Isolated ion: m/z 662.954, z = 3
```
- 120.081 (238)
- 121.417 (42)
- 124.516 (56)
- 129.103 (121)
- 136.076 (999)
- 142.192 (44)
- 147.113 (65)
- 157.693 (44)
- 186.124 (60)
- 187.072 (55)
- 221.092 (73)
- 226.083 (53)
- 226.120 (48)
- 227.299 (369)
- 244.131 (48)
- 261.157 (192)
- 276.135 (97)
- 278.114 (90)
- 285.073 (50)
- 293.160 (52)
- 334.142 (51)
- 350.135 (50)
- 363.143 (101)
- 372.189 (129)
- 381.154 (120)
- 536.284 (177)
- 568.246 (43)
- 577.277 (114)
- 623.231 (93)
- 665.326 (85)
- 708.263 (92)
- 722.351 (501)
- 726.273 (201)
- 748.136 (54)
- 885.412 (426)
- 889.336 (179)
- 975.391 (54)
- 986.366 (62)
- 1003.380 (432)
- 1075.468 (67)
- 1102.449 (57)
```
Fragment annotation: 120.08 = F immonium | 129.10 = y1-18 | 136.08 = Y immonium | 147.11 = y1 | 187.07 = internal-GE | 221.09 = internal-YG | 226.08 = b2-18 | 244.13 = y2-17 | 261.16 = y2 | 276.14 = internal-FQ | 278.11 = internal-YN | 334.14 = internal-GEF | 350.14 = internal-YGE | 363.14 = b3-18 | 372.19 = y3-17 | 381.15 = b3 | 536.28 = y4 | 577.28 = b5 | 623.23 = internal-PVC(mmts)YN | 665.33 = y5 | 708.26 = b6-18 | 722.35 = y6 | 726.27 = b6 | 885.41 = y7 | 889.34 = b7 | 975.39 = a8 | 1003.38 = b8 | 1102.45 = b9
ID: ENHPVC(mmts)YNVYGEFQNK
ID confidence: 99%
Chemical formula: C87H123N23O27S2 | Theoretical neutral mass: 1985.8400 Da | Share of listed intensity explained: 83% | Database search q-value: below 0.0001 | Measured neutral mass: 1985.840 Da | Order taken from the database: E1-H3, P4-V5, F13-Q14

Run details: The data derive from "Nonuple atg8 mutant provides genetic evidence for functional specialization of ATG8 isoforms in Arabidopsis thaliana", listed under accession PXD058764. The material is from Arabidopsis thaliana. Conditions of this sample: strain: Col-0; material: seedlings, 7-day-old; extract: streptavidin pull-down of biotinylated proteins, on-bead trypsin digest. The digestion used trypsin. The instrument was Orbitrap Exploris 480, and the fragmentation method was HCD.